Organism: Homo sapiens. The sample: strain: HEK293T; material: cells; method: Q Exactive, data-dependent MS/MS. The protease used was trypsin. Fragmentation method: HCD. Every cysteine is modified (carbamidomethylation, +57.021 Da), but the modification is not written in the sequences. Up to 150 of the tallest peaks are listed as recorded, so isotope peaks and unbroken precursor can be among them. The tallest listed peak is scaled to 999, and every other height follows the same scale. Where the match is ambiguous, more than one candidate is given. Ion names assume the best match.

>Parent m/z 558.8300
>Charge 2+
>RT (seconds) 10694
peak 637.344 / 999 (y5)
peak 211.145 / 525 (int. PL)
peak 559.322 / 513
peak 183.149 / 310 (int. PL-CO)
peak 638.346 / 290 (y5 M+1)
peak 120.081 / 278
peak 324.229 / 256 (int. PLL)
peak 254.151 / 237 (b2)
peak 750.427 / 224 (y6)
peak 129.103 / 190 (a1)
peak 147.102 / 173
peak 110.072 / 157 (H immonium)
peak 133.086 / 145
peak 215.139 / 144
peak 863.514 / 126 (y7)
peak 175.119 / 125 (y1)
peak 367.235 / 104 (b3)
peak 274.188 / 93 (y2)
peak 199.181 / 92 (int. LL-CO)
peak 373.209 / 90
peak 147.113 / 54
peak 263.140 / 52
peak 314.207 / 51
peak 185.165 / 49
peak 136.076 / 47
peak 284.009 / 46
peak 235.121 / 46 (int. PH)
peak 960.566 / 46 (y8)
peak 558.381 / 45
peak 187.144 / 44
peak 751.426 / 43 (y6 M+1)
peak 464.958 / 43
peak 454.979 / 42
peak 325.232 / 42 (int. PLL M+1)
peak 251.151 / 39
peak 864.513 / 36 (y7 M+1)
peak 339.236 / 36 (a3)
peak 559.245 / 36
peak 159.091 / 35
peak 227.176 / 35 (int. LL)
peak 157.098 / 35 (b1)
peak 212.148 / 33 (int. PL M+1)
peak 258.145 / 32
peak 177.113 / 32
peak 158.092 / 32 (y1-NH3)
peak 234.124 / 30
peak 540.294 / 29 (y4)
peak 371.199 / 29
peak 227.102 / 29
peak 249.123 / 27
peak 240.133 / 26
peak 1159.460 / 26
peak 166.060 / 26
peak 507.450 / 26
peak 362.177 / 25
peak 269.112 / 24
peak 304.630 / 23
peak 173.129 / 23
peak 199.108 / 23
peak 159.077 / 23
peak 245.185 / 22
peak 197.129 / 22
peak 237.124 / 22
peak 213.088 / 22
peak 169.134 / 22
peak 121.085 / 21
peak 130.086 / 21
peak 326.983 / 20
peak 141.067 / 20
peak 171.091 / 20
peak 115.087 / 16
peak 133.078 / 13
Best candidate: [+43.0058]-LPLLPHEVR
Est. probability: 0.99
Other candidates: n/a
Formula: C51H85N15O13 | Monoisotopic mass: 1115.6451 Da | Precursor error: +0.3 ppm | Organism: Homo sapiens | Observed mass: 1115.645 Da | Order taken from the database: H6-E7